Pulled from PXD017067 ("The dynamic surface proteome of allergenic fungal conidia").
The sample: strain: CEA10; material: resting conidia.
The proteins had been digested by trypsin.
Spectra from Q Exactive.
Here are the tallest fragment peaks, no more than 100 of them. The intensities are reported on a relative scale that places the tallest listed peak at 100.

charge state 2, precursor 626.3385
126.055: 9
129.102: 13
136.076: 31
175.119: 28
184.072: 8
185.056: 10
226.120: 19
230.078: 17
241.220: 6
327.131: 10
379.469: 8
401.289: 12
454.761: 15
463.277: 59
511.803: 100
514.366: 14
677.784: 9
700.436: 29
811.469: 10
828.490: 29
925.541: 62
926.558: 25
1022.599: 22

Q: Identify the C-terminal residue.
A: Arginine, written R.

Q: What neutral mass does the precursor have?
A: With 1.00728 as the proton mass, (m/z − 1.00728) × 2 = 1250.662 Da.

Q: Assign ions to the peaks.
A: {"y1": 175.12, "int(PQ)": 226.12, "b2": 230.08, "b3": 327.13, "y3": 401.29, "y8-NH3²⁺": 454.76, "y8²⁺": 463.28, "y9²⁺": 511.80, "y4": 514.37, "y6": 700.44, "y7-NH3": 811.47, "y7": 828.49, "y8": 925.54, "y9": 1022.60}

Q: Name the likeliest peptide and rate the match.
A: NDPPQGEILIR
Confidence: 0.99
Other contenders: none in contention